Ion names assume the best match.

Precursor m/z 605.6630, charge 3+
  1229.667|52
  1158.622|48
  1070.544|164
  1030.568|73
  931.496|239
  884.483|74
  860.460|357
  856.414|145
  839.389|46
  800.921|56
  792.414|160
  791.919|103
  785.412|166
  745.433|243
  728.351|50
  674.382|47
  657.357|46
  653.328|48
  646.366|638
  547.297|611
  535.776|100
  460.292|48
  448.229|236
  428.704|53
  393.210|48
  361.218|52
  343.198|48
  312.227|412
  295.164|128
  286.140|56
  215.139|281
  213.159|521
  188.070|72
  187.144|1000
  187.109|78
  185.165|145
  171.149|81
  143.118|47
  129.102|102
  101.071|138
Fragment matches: 101.071 = imm. Q | 187.109 = internal-VS | 187.144 = a2 | 215.139 = b2 | 286.140 = internal-VAD | 343.198 = b3 | 393.210 = b7(2+) | 448.229 = y3 | 535.776 = b10(2+) | 547.297 = y4 | 646.366 = y5 | 657.357 = b6 | 745.433 = y6 | 785.412 = b7 | 791.919 = y14-H2O(2+) | 792.414 = y14-NH3(2+) | 800.921 = y14(2+) | 860.460 = y7 | 884.483 = b8 | 931.496 = y8 | 1030.568 = y9 | 1070.544 = b10 | 1158.622 = y10 | 1229.667 = y11
Peptide call: TLQDKAQVADVVVSRW - confident
Modified residues: none; Monoisotopic mass: 1813.9686 Da; Precursor mass error: -0.8 ppm; Cleavages seen: 11 of 15; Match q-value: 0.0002; Protein: Fatty acid synthase (FASN, P49327); Protein's organism: Homo sapiens

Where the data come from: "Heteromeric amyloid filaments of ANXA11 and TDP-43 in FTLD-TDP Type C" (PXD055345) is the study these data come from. The origin of the sample is Homo sapiens. Sample details: material: prefrontal cortex, sarkosyl-insoluble filament extract; clinical group: FTLD-TDP type C; extract: sarkosyl-insoluble, chymotrypsin digest; fraction: 4. The digest was prepared with chymotrypsin. Instrument and fragmentation method: Q Exactive Plus, HCD.